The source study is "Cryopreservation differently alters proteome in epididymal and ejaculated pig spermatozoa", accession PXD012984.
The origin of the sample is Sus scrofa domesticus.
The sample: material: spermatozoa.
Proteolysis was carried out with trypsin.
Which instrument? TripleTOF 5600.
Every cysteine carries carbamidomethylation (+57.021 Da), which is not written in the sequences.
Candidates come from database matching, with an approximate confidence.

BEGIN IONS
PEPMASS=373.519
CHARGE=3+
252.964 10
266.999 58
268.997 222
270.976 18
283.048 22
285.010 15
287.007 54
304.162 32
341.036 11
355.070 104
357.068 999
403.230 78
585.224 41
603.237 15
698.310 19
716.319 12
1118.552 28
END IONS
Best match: EDRDSLVER, probability 90%
Modifications: none
Molecular formula: C44H75N15O19
Intensity explained: 11%
Cleavages seen: 3 of 8
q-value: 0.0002
Precursor neutral mass: 1117.535 Da
What each peak is: 304.162 [y2+], 403.230 [y3+], 603.237 [b5+], 716.319 [b6+], 585.224 [b5-H2O+], 698.310 [b6-H2O+]